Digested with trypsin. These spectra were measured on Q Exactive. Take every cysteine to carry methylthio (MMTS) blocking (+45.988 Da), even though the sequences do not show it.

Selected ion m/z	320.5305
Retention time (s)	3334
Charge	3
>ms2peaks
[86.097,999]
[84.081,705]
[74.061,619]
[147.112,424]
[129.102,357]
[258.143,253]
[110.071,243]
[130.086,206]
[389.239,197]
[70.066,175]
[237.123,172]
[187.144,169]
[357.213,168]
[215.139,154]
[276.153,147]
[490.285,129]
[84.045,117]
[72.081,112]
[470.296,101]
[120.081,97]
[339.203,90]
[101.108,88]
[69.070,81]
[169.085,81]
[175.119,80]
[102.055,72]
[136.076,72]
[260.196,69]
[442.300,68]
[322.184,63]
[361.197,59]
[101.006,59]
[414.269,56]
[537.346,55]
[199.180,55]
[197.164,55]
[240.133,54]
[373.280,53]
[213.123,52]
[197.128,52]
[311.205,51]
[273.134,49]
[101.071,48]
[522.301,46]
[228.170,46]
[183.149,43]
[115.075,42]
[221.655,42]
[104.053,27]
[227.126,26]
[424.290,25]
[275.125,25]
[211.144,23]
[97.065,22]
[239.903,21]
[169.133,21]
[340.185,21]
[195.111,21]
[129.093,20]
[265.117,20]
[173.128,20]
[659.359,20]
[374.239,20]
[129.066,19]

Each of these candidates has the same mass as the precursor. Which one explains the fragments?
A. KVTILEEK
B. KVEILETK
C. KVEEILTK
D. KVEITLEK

D
Matched b and y ion counts: 6 for A, 6 for B, 4 for C and 8 for D.

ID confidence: 99%
Peak labels:
86.097 → imm. L/I
84.081 → imm. K-17
74.061 → y1^2
147.112 → y1
129.102 → y1-18
258.143 → y2-18
130.086 → y1-17
389.239 → y3
187.144 → int. IT-28
357.213 → b3
215.139 → int. IT
276.153 → y2
490.285 → y4
84.045 → imm. E-18
72.081 → imm. V
470.296 → b4
339.203 → b3-18
101.108 → a1
102.055 → imm. E
442.300 → a4
197.128 → int. IT-18
228.170 → b2
211.144 → b2-17
340.185 → b3-17